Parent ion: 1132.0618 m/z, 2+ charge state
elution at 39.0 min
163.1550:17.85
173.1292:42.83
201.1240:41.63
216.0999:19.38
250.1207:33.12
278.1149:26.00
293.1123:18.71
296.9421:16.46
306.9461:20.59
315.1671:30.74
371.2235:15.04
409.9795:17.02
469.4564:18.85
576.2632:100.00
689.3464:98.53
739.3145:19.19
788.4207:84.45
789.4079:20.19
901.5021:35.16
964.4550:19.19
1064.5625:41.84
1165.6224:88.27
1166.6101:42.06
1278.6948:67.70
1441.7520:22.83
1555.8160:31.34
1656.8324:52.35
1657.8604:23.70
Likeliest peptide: SLNYETNYITYIVIGENEK 99%
PTMs: none
Formula: C102H155N23O35
Share of listed intensity explained: 78%
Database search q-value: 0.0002
Observed mass: 2262.109 Da
Order not fixed by the main ion series: S1-L2, Y4-E5, G15-K19
Explained peaks: y5 (576.2632) | y6 (689.3464) | y7 (788.4207) | y8 (901.5021) | y9 (1064.5625) | y10 (1165.6224) | y11 (1278.6948) | y12 (1441.7520) | y13 (1555.8160) | y14 (1656.8324) | b2 (201.1240) | b3 (315.1671) | a2 (173.1292) | int TN (216.0999) | int NY-CO (250.1207) | int NY (278.1149) | int YE (293.1123)

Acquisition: Experimental condition: organism: Plasmodium falciparum; strain: NF54; extract: streptavidin pull-down of biotinylated proteins; method: nanoLC-MS/MS Orbitrap Exploris 480 DDA positive mode. Proteins were subjected to digestion with trypsin. Fragmentation by HCD.